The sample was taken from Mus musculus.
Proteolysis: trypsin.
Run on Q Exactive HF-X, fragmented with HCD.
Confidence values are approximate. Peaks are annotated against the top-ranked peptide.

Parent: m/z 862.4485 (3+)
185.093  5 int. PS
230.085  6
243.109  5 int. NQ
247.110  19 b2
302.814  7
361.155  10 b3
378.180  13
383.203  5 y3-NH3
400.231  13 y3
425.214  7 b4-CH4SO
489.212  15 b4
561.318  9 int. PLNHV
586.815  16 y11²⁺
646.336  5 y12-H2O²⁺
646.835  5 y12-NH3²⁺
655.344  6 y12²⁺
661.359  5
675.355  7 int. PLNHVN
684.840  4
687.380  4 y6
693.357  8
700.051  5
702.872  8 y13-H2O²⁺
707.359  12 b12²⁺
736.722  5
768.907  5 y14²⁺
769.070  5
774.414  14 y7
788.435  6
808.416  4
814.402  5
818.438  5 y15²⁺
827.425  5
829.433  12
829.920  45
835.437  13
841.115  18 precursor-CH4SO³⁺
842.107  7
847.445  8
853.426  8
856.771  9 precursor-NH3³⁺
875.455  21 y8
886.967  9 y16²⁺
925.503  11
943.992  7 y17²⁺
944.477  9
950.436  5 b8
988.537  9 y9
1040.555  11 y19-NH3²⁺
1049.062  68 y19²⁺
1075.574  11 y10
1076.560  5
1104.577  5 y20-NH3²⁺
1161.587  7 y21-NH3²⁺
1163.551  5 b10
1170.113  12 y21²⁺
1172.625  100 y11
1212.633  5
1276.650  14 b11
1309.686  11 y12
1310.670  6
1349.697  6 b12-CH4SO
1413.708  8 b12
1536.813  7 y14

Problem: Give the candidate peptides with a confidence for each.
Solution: {"VM(+15.99)NQPLNHVNLHPSITSTSVPQR": "99%"}

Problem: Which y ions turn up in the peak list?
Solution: y3, y6, y7, y8, y9, y10, y11, y12, y14, y15, y16, y17, y19 and y21.

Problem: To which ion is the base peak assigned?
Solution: It is y11 at m/z 1172.625: the last 11 residues (PSITSTSVPQR), charge 1+.

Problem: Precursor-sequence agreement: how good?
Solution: The deviation from the calculated m/z of 862.4466 is +2.2 ppm.